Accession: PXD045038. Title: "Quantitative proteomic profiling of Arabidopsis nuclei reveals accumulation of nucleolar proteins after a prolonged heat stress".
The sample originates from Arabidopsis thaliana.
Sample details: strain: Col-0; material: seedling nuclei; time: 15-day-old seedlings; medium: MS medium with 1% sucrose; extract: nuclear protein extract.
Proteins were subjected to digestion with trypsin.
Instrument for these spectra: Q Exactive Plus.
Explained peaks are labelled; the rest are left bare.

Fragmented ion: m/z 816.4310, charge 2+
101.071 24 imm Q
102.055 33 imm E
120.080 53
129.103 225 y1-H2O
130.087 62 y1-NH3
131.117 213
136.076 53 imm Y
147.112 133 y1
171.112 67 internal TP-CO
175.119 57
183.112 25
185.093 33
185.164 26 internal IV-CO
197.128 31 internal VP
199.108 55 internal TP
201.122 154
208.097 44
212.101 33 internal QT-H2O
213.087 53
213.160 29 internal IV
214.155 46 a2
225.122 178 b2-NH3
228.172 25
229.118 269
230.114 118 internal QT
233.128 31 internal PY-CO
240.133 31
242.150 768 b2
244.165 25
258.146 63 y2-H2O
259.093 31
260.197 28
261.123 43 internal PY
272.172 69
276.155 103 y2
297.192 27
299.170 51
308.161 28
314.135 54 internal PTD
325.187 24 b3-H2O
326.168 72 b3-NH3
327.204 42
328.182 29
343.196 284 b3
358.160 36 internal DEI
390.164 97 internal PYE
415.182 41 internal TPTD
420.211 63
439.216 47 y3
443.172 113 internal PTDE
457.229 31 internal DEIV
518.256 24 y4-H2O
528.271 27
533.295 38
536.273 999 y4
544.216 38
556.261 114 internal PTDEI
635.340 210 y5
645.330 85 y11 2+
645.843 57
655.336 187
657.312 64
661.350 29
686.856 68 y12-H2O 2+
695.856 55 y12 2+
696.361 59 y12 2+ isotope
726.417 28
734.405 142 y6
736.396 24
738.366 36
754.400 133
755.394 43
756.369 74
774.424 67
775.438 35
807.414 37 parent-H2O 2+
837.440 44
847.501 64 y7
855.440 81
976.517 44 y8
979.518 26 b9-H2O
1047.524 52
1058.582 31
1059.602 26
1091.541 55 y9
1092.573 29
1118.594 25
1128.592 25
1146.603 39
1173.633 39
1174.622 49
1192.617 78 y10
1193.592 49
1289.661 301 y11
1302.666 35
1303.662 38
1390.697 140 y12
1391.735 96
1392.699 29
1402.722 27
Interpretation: IQTPTDEIVVPYEK [99%]
Formula: C74H118N16O25
Error: +1.3 ppm
Explained intensity: 65%
Cleavages seen: 12 of 13
Measured neutral mass: 1630.847 Da
Order not fixed by the main ion series: I1-Q2